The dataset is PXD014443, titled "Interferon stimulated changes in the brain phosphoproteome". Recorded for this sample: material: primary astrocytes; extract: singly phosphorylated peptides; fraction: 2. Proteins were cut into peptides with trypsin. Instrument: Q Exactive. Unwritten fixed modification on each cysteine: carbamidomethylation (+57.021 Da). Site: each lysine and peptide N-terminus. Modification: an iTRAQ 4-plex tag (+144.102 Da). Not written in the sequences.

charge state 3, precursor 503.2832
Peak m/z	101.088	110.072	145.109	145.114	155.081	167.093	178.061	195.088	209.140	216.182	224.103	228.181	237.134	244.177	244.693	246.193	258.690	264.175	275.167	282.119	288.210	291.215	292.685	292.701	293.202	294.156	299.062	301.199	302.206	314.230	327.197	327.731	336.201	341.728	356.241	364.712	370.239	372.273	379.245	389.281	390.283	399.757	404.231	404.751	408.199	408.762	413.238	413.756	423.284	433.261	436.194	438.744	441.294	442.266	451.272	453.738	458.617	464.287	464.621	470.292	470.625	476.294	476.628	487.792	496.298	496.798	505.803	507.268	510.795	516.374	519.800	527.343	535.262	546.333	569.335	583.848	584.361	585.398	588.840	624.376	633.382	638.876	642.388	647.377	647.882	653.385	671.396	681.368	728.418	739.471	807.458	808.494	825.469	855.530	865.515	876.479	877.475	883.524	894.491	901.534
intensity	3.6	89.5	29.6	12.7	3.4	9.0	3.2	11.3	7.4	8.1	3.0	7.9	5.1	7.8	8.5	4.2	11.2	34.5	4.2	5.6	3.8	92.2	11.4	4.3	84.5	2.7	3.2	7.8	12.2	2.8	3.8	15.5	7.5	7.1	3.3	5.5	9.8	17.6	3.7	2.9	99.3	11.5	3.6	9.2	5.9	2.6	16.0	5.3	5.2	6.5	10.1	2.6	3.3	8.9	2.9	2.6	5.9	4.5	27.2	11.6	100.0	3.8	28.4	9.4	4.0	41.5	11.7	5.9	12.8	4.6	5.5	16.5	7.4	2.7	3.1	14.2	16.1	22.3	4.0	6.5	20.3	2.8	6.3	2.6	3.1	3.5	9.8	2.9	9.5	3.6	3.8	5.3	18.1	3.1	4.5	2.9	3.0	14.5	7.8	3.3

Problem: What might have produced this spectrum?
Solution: VKS(ph)PGSGHVK (near certain)

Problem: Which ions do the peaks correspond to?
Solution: immonium H 110.072, cleaved tag 145.109, int. PG 155.081, int. GH-CO 167.093, int. GH 195.088, int. HV-CO 209.140, a1 216.182, int. HV 237.134, b1 244.177, b2^2 258.690, y3^2 264.175, int. SGH 282.119, y1 291.215, y4^2 292.685, b3-H3PO4^2 293.202, int. GHV 294.156, y5-H2O^2 327.197, y5^2 336.201, b4-H3PO4^2 341.728, y6^2 364.712, b5-H3PO4^2 370.239, y2-H2O 372.273, y2 390.283, y7-H2O^2 404.231, y7^2 413.238, b6-H3PO4^2 413.756, int. PGSGH 436.194, b7-H3PO4^2 442.266, b6-H2O^2 453.738, precursor-H3PO4^3 470.625, b8-H3PO4^2 510.795, b2 516.374, y3 527.343, int. PGSGHV 535.262, y9-H3PO4^2 583.848, y4 584.361, b3-H3PO4 585.398, y5-H2O 653.385, y5 671.396, y6 728.418, b5-H3PO4 739.471, y7-H2O 807.458, y7 825.469, b7-H3PO4 883.524, y8-H3PO4 894.491

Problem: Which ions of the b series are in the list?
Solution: b1 and b2.

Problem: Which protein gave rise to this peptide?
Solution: Tripartite motif-containing protein 2 (Trim2, Q9ESN6), residues 438 to 447; the same sequence is also encoded elsewhere (other genes: 1).

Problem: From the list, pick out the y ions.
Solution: y1, y2, y3, y4, y5, y6 and y7.